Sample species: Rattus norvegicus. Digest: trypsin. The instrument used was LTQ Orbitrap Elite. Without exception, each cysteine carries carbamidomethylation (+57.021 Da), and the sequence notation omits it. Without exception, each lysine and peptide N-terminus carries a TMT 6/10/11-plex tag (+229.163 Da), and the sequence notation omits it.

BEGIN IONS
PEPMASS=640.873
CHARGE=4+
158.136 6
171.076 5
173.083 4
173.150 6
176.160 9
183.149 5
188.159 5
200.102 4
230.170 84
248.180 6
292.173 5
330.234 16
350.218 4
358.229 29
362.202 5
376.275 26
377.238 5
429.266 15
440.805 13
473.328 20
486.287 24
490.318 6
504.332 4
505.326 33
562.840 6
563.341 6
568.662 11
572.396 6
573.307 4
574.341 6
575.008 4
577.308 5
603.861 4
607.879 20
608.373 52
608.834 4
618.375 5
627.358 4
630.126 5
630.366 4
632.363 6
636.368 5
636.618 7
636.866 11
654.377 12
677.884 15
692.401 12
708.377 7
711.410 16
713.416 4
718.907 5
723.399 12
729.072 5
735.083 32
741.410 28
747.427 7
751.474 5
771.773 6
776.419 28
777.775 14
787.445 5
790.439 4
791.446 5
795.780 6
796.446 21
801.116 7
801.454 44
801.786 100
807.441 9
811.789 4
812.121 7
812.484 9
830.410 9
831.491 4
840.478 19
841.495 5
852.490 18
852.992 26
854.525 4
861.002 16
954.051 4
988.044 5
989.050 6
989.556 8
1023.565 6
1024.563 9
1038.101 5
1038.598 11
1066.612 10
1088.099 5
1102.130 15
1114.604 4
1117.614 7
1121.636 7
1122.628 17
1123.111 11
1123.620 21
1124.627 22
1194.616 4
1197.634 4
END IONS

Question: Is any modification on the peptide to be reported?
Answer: No, there is none to report.

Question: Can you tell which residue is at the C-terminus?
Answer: Lysine, i.e. K.

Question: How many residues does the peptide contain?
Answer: Its length is 17 residues.

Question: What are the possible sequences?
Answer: QAGPASVPLRTEDEFKK
Confidence in the match: confident, 99%

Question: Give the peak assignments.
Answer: 230.170 (whole tag); 330.234 (a1); 358.229 (b1); 376.275 (y1); 429.266 (b2); 440.805 (y3(2+)); 486.287 (b3); 505.326 (y4(2+)); 562.840 (y5(2+)); 563.341 (y5(2+) M+1); 574.341 (y10(3+)); 603.861 (b10(2+)); 627.358 (y6(2+)); 636.368 (y12(3+)); 636.618 (p-17(4+)); 636.866 (p-17(4+) M+1); 654.377 (b5); 677.884 (y7(2+)); 692.401 (y14(3+)); 711.410 (y15(3+)); 713.416 (a6); 718.907 (b12(2+)); 723.399 (b6-18); 729.072 (b16(3+)); 735.083 (y16(3+)); 741.410 (b6); 747.427 (y8-17(2+)); 776.419 (b13(2+)); 812.484 (y9(2+)); 840.478 (b7); 852.490 (y10-17(2+)); 852.992 (y10-17(2+) M+1); 861.002 (y10(2+)); 954.051 (y12(2+)); 1038.101 (y14(2+)); 1038.598 (y14(2+) M+1); 1066.612 (y15(2+)); 1102.130 (y16(2+))